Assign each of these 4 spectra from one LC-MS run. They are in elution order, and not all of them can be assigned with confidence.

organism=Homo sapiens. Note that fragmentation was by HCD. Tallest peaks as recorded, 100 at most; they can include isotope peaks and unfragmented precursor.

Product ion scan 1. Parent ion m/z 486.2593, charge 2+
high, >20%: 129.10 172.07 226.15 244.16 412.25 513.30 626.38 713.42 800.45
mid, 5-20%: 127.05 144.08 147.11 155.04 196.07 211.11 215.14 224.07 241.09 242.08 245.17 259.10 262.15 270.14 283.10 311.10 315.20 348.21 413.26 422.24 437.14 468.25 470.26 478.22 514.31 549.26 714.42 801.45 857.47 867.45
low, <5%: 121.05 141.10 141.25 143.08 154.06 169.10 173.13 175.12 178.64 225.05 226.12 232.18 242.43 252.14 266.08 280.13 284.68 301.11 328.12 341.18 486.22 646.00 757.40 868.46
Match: NGSSITPAPK [near certain]
Formula: C41H70N12O15
Ions assigned: y1-H2O 129.10, int. PA-CO 141.10, a2 144.08, y1 147.11, b2-H2O 154.06, b2-NH3 155.04, int. PA 169.10, b2 172.07, int. IT 215.14, y2-H2O 226.15, b3-H2O 241.09, b3-NH3 242.08, y2 244.16, y2 isotope 245.17, int. TPA-H2O 252.14, b3 259.10, int. TPA 270.14, y3 315.20, b4-H2O 328.12, y7-H2O(2+) 348.21, y4 412.25, y4 isotope 413.26, y5 513.30, y5 isotope 514.31, y6 626.38, y7 713.42, y7 isotope 714.42, y8 800.45, y8 isotope 801.45, y9 857.47

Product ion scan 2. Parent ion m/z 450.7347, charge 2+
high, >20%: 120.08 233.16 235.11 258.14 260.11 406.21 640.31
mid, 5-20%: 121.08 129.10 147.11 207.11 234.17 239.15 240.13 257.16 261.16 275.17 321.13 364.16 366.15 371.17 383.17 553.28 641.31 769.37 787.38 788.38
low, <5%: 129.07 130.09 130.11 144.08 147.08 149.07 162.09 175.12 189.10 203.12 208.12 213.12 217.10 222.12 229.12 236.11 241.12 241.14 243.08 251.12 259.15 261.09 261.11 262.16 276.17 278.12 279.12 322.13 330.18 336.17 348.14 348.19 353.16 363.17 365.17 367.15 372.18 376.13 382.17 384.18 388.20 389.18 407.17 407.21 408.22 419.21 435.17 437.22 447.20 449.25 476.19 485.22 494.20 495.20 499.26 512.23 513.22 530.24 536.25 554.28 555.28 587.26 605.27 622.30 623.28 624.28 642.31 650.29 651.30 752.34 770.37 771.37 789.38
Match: LFSFMQK [near certain]
Formula: C43H65N9O10S
Ions assigned: imm(F) 120.08, imm(F) isotope 121.08, y1-H2O 129.10, y1-NH3 130.09, y1-H2O isotope 130.11, y1 147.11, int. FS-CO 207.11, int. FS-CO isotope 208.12, int. FS-H2O 217.10, a2 233.16, a2 isotope 234.17, int. FS 235.11, int. FS isotope 236.11, int. FM-CO 251.12, y2-H2O 257.16, y2-NH3 258.14, y2-NH3 isotope 259.15, int. MQ 260.11, int. MQ isotope 261.11, b2 261.16, b2 isotope 262.16, y2 275.17, y2 isotope 276.17, int. FM 279.12, b3-H2O 330.18, int. SFM-H2O 348.14, b3 348.19, int. FSF-H2O 364.16, int. FSF-H2O isotope 365.17, int. SFM 366.15, int. SFM isotope 367.15, int. FSF 382.17, y3-H2O 388.20, y3-NH3 389.18, y3 406.21, int. FMQ 407.17, y3 isotope 407.21, y3 2nd isotope 408.22, int. SFMQ 494.20, int. SFMQ isotope 495.20, int. FSFM 513.22, y4-NH3 536.25, y4 553.28, y4 isotope 554.28, y4 2nd isotope 555.28, y5-H2O 622.30, y5-NH3 623.28, y5-NH3 isotope 624.28, y5 640.31, y5 isotope 641.31, y5 2nd isotope 642.31, y6-H2O 769.37, y6-H2O isotope 770.37, y6-H2O 2nd isotope 771.37, y6 787.38, y6 isotope 788.38, y6 2nd isotope 789.38

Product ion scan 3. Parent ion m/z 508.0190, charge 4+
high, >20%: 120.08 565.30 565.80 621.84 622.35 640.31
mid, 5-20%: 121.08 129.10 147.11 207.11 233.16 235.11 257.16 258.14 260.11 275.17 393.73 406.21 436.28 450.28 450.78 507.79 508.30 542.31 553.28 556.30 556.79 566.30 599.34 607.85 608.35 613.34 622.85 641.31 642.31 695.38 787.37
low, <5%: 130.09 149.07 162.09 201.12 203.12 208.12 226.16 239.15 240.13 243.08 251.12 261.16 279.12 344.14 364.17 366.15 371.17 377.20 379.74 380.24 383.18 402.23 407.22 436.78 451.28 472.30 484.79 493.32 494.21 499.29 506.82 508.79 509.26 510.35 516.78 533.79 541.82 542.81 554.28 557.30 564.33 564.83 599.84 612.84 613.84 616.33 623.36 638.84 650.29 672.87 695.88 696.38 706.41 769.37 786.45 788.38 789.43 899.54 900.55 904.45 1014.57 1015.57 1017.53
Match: PKRKEFLDDLFSFMQK [near certain]
Formula: C94H145N23O25S
Ions assigned: imm(F) 120.08, imm(F) isotope 121.08, y1-H2O 129.10, y1-NH3 130.09, y1 147.11, int. FS-CO 207.11, int. FS-CO isotope 208.12, b2 226.16, int. FL-CO 233.16, int. FS 235.11, int. FM-CO 251.12, y2-H2O 257.16, y2-NH3 258.14, int. MQ 260.11, int. FL 261.16, y2 275.17, int. FM 279.12, int. LDD 344.14, int. SFM 366.15, b9(3+) 377.20, b6(2+) 393.73, y3 406.21, y3 isotope 407.22, b7(2+) 450.28, b7(2+) isotope 450.78, b7(2+) 2nd isotope 451.28, b4-NH3 493.32, b4 510.35, y4 553.28, y4 isotope 554.28, b9-H2O(2+) 556.30, b9-H2O(2+) isotope 556.79, b9-H2O(2+) 2nd isotope 557.30, b9(2+) 565.30, b9(2+) isotope 565.80, b9(2+) 2nd isotope 566.30, b10-H2O(2+) 612.84, b10-H2O(2+) isotope 613.34, b10-H2O(2+) 2nd isotope 613.84, b10(2+) 621.84, b10(2+) isotope 622.35, b10(2+) 2nd isotope 622.85, y5 640.31, y5 isotope 641.31, y5 2nd isotope 642.31, b11(2+) 695.38, b11(2+) isotope 695.88, b11(2+) 2nd isotope 696.38, y6-H2O 769.37, b6 786.45, y6 787.37, y6 isotope 788.38, b7 899.54, b7 isotope 900.55, b8 1014.57, b8 isotope 1015.57

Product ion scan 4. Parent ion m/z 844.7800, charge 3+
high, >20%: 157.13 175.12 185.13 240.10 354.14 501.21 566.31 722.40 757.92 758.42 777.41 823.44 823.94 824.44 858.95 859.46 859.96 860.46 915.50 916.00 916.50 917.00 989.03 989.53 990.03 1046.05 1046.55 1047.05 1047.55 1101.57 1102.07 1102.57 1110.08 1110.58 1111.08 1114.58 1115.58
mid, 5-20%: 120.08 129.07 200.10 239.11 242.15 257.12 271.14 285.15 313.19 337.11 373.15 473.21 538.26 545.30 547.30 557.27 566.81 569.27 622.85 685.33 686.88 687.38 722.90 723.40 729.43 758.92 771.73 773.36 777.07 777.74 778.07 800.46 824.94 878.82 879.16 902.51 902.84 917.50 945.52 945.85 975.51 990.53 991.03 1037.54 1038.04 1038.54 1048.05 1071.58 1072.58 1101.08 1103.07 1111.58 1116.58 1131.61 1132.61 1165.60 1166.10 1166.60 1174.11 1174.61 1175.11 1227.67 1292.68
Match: ALQQNFLAMAAQLPM(+15.99)SIRINSQA [likely]; alternatively ALQQNFLAM(+15.99)AAQLPMSIRINSQA [long shot]
Positional isomers that this scan does not fully resolve.
Ions assigned (first sequence): imm(F) 120.08, a2 157.13, b2 185.13, y2-H2O 200.10, b3 313.19, b5-NH3 538.26, b6-NH3 685.33, p-CH4SO(3+) 823.44, y19-H2O(2+) 1037.54, y20-H2O(2+) 1101.57, y20-H2O(2+) isotope 1102.07, y20-H2O(2+) 2nd isotope 1102.57, y20-H2O(2+) 3rd isotope 1103.07, b20(2+) 1114.58, y21-H2O(2+) 1165.60, y21-H2O(2+) isotope 1166.10, y21-H2O(2+) 2nd isotope 1166.60, y11-H2O 1227.67